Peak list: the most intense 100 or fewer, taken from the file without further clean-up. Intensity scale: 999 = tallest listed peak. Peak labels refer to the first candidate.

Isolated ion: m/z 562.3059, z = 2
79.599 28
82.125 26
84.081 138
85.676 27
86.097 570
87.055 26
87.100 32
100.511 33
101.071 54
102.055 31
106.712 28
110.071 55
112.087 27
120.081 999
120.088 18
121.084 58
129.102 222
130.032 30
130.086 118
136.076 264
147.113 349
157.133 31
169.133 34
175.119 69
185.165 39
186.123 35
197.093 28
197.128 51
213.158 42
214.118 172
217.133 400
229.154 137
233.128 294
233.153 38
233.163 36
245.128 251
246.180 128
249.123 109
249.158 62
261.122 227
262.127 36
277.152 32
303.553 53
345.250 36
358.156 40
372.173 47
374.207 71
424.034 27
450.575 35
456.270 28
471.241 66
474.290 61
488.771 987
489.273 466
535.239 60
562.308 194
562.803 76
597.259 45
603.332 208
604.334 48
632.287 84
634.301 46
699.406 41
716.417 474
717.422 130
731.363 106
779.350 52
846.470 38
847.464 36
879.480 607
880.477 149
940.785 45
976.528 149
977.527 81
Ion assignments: 147.113 -> y1 | 246.180 -> y2 | 345.250 -> y3 | 474.290 -> y4 | 603.332 -> y5 | 716.417 -> y6 | 879.480 -> y7 | 976.528 -> y8 | 488.771 -> y8^2+ | 245.128 -> b2 | 779.350 -> b6 | 129.102 -> y1-H2O | 130.086 -> y1-NH3 | 229.154 -> y2-NH3 | 217.133 -> a2 | 233.128 -> int(PY-CO) | 249.158 -> int(YL-CO) | 261.122 -> int(PY) | 277.152 -> int(YL) | 372.173 -> int(LEE) | 374.207 -> int(PYL) | 471.241 -> int(LEEV) | 535.239 -> int(YLEE) | 632.287 -> int(PYLEE) | 731.363 -> int(PYLEEV) | 84.081 -> imm K-NH3 | 86.097 -> imm L/I | 102.055 -> imm E | 120.081 -> imm F | 136.076 -> imm Y | 87.100 -> imm L/I M+1 | 121.084 -> imm F M+1 | 262.127 -> int(PY) M+1 | 489.273 -> y8^2+ M+1 | 604.334 -> y5 M+1 | 717.422 -> y6 M+1 | 880.477 -> y7 M+1 | 977.527 -> y8 M+1
Peptide: FPYLEEVVK
Confidence in the match: 0.99
Modified residues: none
Elemental formula: C55H82N10O15
Calculated mass: 1122.5961 Da
Precursor mass error: +1.0 ppm
Share of listed intensity explained: 83%
Backbone bonds with an ion: 8 of 8
Observed mass: 1122.597 Da
Order not shown by the fragments: none

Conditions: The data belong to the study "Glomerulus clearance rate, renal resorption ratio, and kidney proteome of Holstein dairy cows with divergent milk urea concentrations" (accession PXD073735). This one is from Bos taurus. Sample details: strain: German Holstein; material: kidney cortex and medulla; medium: total mixed ration, 15% crude protein. Enzyme used for proteolysis: trypsin. Which instrument? Q Exactive HF.